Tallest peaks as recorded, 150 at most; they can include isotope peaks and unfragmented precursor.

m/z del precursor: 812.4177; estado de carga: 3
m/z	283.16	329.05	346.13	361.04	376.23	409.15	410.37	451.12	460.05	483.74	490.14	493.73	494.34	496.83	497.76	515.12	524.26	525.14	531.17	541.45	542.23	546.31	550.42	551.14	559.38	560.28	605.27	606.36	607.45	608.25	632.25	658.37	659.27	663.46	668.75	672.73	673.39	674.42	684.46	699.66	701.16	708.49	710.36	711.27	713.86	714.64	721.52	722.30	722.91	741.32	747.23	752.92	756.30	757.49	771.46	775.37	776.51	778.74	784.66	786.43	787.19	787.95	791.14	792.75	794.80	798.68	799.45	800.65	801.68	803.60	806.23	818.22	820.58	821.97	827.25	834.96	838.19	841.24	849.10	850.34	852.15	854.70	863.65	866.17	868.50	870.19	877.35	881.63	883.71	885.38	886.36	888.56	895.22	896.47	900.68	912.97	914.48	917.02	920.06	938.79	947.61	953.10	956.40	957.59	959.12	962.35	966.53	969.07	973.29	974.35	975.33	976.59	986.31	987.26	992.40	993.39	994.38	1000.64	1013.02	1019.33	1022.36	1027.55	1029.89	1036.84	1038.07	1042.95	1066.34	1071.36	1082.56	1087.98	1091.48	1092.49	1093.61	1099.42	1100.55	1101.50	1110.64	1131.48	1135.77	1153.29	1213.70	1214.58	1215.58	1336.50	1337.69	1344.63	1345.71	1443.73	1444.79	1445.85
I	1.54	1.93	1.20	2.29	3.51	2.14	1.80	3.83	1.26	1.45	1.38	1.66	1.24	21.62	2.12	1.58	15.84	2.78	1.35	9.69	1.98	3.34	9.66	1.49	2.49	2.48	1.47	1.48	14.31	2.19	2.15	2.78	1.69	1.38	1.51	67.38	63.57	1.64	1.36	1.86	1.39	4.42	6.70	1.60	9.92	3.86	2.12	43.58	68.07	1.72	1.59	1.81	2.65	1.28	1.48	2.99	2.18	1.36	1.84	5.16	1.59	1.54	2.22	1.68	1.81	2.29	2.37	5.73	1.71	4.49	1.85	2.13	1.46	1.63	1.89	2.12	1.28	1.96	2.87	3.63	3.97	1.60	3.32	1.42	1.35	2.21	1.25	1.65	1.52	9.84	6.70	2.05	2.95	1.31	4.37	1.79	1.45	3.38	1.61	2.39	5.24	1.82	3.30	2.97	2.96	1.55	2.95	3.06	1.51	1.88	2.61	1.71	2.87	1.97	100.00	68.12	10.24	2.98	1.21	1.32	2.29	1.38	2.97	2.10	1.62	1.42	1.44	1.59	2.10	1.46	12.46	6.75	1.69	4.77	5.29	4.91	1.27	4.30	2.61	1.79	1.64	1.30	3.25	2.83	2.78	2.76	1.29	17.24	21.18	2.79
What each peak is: y4 524.26 | y6 710.36 | y9 992.40 | y9++ 496.83 | y10 1091.48 | y10++ 546.31 | b6 786.43 | b7 885.38 | b9++ 550.42 | b10++ 607.45 | b11 1344.63 | b11++ 672.73 | b12 1443.73 | b12++ 722.30 | b14++ 799.45 | b9-H2O++ 541.45 | b12-H2O++ or b12-NH3++ 713.86 | y4 iso1 525.14 | y6 iso1 711.27 | b7 iso1 886.36 | y9 iso1 993.39 | y10 iso1 1092.49 | b11 iso1 1345.71
Proposed peptide: (tmt)-GAEDALVTLNMVPGQSVYGER
Assignment confidence: 0.99
Calculated monoisotopic mass: 2434.2365 Da; Precursor error: -2.2 ppm; Bonds covered: 9 of 20; Source protein: RNA 2'-O-methyltransferase FBLL1 (FBLL1, A6NHQ2); Location: 113-133; Residues the ladder does not order: G1-L6, T8-L9, P13-G14, S16-V17, Y18-R21

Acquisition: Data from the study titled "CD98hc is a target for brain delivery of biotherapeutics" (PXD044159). The origin of the sample is Homo sapiens. The digesting enzyme was trypsin. MS instrument: Orbitrap Fusion | fragmentation: CID. Expect fragment mass errors of up to 0.5 m/z.